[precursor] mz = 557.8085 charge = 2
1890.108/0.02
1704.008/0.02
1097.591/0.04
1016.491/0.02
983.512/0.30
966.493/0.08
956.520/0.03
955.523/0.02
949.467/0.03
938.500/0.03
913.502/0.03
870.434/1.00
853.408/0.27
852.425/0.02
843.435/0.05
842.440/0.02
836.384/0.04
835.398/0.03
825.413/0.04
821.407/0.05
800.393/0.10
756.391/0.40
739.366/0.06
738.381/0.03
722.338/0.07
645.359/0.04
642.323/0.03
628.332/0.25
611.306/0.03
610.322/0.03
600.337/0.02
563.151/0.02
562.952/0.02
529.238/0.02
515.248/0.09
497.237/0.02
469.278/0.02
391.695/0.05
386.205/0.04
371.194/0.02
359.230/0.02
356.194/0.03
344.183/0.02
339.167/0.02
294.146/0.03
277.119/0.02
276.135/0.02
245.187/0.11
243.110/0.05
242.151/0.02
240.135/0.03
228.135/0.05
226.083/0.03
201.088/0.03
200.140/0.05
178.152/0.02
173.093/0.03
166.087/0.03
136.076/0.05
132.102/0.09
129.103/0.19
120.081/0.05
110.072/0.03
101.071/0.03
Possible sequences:
1. KEQELQNLL | near certain, 99%
Molecular formula: C48H83N13O17
Calculated monoisotopic mass: 1113.6030 Da
Precursor error: -0.5 ppm
Explained intensity: 71%
Protein match: DNA-binding protein RFX6 (RFX6, Q8HWS3)
Protein positions: 544-552
Neutral mass: 1113.602 Da
Fragment matches:
m/z 101.071: imm. Q
m/z 132.102: y1
m/z 200.140: internal NL-CO
m/z 228.135: internal NL
m/z 240.135: b2-H2O
m/z 242.151: internal LQ
m/z 243.110: internal QN
m/z 245.187: y2
m/z 356.194: internal LQN
m/z 359.230: y3
m/z 371.194: internal QEL
m/z 386.205: b3
m/z 469.278: y4-H2O
m/z 497.237: b4-H2O
m/z 515.248: b4
m/z 600.337: a5
m/z 610.322: b5-H2O
m/z 611.306: b5-NH3
m/z 628.332: b5
m/z 738.381: b6-H2O
m/z 739.366: b6-NH3
m/z 756.391: b6
m/z 842.440: a7
m/z 852.425: b7-H2O
m/z 853.408: b7-NH3
m/z 870.434: b7
m/z 955.523: a8
m/z 966.493: b8-NH3
m/z 983.512: b8

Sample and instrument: Biological source: Homo sapiens. Recorded for this sample: strain: ECN90 beta-cell line; material: pancreatic beta cells; treatment: interferon-alpha; fraction: even HPLC fractions pool. Prep note: protease digestion skipped. Spectrometer: Q Exactive HF.